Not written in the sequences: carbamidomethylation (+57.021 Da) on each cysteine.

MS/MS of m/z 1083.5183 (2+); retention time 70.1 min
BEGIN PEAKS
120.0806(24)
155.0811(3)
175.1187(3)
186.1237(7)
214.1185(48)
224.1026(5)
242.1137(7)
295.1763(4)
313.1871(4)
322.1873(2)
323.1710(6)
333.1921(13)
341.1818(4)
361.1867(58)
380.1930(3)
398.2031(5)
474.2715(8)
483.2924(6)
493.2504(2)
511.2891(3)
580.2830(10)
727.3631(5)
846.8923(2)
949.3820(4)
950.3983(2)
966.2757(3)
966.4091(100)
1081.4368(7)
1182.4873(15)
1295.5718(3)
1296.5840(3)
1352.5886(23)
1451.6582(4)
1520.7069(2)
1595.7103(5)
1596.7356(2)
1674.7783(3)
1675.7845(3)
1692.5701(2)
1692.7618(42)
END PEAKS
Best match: [+43.0058]-GLFLPGSVGITDPCESGNFR [very high]
PTMs: carbamylation on the N-terminus
Elemental formula: C94H144N26O31S
Theoretical neutral mass: 2165.0212 Da
Explained intensity: 90%
Neutral mass: 2165.022 Da
Fragment matches:
  966.41 y8
  361.19 b3
  214.12 b2
  1692.76 y16
  120.08 imm F
  1352.59 y12
  1182.49 y10
  333.19 a3
  580.28 y5
  474.27 b4
  1081.44 y9
  242.11 int. PGS
  186.12 a2
  398.20 int. PGSVG
  1595.71 y15
  224.10 int. PGS-H2O
  949.38 y8-NH3
  1451.66 y13
  341.18 int. PGSV
  155.08 int. PG
  1296.58 y11 13C
  511.29 int. PGSVGI
  1295.57 y11
  175.12 y1
  322.19 y2
  846.89 y16++
  493.25 y4

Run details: The sample was taken from Homo sapiens. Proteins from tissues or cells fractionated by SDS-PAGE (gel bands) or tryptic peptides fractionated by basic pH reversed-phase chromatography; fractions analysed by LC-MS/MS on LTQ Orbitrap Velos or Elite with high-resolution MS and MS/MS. How were the ions fragmented? By HCD.